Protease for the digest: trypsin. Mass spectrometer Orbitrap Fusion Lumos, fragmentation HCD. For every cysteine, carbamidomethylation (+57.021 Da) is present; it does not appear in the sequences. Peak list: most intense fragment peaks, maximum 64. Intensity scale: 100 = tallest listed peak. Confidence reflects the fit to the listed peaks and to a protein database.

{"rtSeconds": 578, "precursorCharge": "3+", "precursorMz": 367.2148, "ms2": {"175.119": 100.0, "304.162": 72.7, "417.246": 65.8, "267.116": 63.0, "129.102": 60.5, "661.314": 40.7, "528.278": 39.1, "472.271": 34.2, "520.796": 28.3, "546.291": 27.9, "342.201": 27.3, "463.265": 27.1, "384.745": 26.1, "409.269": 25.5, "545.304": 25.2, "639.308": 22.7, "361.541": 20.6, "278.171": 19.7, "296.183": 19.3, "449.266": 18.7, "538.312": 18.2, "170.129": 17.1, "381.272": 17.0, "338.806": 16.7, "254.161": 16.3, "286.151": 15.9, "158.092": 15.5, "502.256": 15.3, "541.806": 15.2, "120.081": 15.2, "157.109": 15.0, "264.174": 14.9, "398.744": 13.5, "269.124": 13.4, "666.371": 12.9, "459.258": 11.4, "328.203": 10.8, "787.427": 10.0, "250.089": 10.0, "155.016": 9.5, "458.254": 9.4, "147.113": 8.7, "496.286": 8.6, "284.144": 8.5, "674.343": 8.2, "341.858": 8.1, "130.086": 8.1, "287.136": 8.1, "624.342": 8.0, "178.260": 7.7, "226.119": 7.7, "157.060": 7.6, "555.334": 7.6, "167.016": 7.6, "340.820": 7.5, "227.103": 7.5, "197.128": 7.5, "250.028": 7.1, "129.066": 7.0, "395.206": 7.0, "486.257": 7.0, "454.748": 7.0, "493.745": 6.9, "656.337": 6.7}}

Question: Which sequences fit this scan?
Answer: RRLEQLER, secure

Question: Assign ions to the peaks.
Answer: 157.109 (b2^2+), 158.092 (y1-NH3), 175.119 (y1), 278.171 (b4^2+), 286.151 (y2-H2O), 287.136 (y2-NH3), 296.183 (b2-NH3), 304.162 (y2), 342.201 (b5^2+), 361.541 (precursor-NH3^3+), 398.744 (b6^2+), 409.269 (b3-NH3), 417.246 (y3), 454.748 (b7-NH3^2+), 463.265 (b7^2+), 472.271 (y7^2+), 528.278 (y4-NH3), 538.312 (b4-NH3), 545.304 (y4), 555.334 (b4), 656.337 (y5-H2O), 666.371 (b5-NH3), 674.343 (y5), 787.427 (y6)